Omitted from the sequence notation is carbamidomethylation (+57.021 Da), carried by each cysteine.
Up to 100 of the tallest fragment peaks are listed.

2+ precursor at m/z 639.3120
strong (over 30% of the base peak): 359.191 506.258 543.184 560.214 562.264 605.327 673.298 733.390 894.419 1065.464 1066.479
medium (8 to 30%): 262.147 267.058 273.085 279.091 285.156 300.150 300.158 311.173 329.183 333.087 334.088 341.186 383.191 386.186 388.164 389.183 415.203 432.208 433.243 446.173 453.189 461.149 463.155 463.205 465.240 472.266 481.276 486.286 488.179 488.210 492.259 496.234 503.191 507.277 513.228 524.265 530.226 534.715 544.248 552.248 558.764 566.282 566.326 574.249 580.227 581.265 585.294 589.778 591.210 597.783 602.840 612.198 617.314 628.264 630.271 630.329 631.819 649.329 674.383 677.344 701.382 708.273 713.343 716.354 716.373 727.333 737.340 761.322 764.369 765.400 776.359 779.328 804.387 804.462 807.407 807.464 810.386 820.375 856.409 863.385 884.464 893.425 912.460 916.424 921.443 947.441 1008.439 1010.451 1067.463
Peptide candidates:
  VLGDCQVFPDK	almost certain
Modifications: only the fixed ones | Intensity explained: 27% | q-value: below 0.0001 | Source protein: Elongation factor 2 (eft201, O14460) | Position in protein: 196-206 | Taxon: Schizosaccharomyces pombe | Observed mass: 1276.609 Da | Order not shown by the fragments: P9-K11
Peak annotations: y4 506.26, y3 359.19, y9 1065.46, b6 673.30, y6 733.39, y5 605.33, y10^2+ 589.78, y10-NH3^2+ 581.27, int CQV 388.16, y3-H2O 341.19, y6-NH3 716.35, int DCQV 503.19, y7 893.43, y8 1008.44, int GDC 333.09

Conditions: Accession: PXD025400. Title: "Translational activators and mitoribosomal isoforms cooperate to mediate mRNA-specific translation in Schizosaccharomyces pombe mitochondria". Sample source (organism): Schizosaccharomyces pombe 927. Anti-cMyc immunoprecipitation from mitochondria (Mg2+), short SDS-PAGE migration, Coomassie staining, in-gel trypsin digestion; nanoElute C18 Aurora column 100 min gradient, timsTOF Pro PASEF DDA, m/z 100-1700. The sample: material: mitochondria; extract: anti-cMyc immunoprecipitate. Enzymatic digestion was performed using trypsin. Run on timsTOF Pro.